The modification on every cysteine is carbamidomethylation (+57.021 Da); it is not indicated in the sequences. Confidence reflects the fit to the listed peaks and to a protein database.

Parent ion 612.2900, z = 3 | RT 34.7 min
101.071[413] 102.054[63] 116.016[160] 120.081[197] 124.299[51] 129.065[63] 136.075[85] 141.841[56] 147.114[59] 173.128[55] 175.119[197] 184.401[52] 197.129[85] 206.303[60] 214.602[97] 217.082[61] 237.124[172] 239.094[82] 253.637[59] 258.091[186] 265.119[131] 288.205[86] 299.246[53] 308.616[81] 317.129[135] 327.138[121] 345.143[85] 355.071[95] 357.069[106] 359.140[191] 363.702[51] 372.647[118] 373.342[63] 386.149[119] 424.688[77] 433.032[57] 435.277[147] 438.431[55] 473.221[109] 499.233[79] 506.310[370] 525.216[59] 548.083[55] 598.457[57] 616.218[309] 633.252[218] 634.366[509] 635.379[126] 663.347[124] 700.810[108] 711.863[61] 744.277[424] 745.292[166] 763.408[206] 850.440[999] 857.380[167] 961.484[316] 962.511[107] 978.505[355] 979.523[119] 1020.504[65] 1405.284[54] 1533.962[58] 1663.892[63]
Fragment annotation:
mz,ion
101.07,imm. Q
102.05,imm. E
120.08,imm. F
175.12,y1
217.08,int SE
258.09,b2
288.21,y2
345.14,int QSE
359.14,b3
386.15,int PCQ
435.28,y3
499.23,int PCQL
506.31,y4
616.22,b5
634.37,y5
744.28,b6
763.41,y6
850.44,y7
857.38,b7
961.48,y8-17
978.51,y8
Candidate: CPTPCQLQSEQAFLR
Assignment confidence: high, 99%
PTMs: only the fixed ones
Share of listed intensity explained: 59%
Backbone bonds with an ion: 12 of 14
Stretches of unproven order: C1-P2, P4-C5

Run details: Sampled organism(s): Homo sapiens. enzyme=trypsin. Fragmentation was carried out by HCD.